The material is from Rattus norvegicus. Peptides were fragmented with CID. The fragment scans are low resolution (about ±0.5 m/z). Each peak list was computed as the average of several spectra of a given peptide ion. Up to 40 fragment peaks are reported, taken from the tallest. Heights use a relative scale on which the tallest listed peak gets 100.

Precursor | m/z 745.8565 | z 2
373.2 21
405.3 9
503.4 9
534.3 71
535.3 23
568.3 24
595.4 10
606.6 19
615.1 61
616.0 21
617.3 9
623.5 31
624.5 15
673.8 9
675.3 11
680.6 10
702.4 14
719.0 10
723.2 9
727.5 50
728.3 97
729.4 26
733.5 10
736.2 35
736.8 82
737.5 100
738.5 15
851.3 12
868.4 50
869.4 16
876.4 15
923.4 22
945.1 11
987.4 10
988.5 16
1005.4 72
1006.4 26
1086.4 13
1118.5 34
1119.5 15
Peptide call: MIQLHNGEYSNGK, 99%
Modifications: none | Theoretical neutral mass: 1489.6984 Da | From protein: Procathepsin L (Ctsl, P07154) | Location: 58-70 | Taxon: Rattus norvegicus | Residues whose order the peaks leave open: I2-Q3, N6-E8, S10-K13
Annotated peaks:
373.2 21 b3
405.3 9 y4
503.4 9 y9 2+
534.3 71 ?
535.3 23 ?
568.3 24 y5
595.4 10 a5
606.6 19 ?
615.1 61 ?
616.0 21 ?
617.3 9 ?
623.5 31 ?
624.5 15 ?
673.8 9 ?
675.3 11 ?
680.6 10 y12 2+
702.4 14 ?
719.0 10 ?
723.2 9 ?
727.5 50 ?
728.3 97 ?
729.4 26 ?
733.5 10 ?
736.2 35 ?
736.8 82 p-H2O 2+
737.5 100 ?
738.5 15 ?
851.3 12 ?
868.4 50 y8
869.4 16 y8 iso1
876.4 15 ?
923.4 22 b8
945.1 11 ?
987.4 10 y9-H2O
988.5 16 ?
1005.4 72 y9
1006.4 26 y9 iso1
1086.4 13 b9
1118.5 34 y10
1119.5 15 y10 iso1